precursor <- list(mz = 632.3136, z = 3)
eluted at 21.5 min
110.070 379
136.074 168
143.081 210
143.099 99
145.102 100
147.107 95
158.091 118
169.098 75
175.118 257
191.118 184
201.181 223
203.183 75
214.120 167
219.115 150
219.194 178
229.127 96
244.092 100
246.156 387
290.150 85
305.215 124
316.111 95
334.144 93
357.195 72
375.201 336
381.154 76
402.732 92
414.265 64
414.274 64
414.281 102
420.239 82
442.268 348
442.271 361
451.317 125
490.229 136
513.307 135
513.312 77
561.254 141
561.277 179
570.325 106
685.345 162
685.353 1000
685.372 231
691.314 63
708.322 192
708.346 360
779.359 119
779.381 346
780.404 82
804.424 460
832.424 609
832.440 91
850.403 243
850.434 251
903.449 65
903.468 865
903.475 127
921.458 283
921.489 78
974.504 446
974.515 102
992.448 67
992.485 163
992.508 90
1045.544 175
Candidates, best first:
1) [iTRAQ8plex]-HAGDFAAAAAFADEAR (prob. 0.99)
PTMs: an iTRAQ 8-plex tag on the N-terminus
Elemental formula: C76[13C]7H123N24[15N]O26
Calculated mass: 1893.9276 Da
Bond coverage: 15 of 15
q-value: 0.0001
Neutral mass: 1893.919 Da
Peak assignments:
685.353  b4
903.468  b6
832.424  b5
804.424  a5
974.504  b7
246.156  y2
110.070  imm. H
442.271  b1
375.201  y3
921.458  y9
175.118  y1
850.403  y8
143.081  internal AA
708.322  y6
191.118  internal FA-CO
1045.544  b8
214.120  internal AAA
992.485  y10
219.115  internal FA
561.254  y5
490.229  y4
513.307  b2
305.215  cleaved tag
779.359  y7
158.091  y1-NH3
570.325  b3
244.092  internal AGD
229.127  y2-NH3
316.111  internal ADE
290.150  internal FAA
357.195  y3-H2O
903.449  y9-H2O
414.274  a1
691.314  y6-NH3

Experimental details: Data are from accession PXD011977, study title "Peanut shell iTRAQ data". Biological source: Arachis hypogaea. The peptides come from proteins digested with trypsin. The instrument was TripleTOF 5600.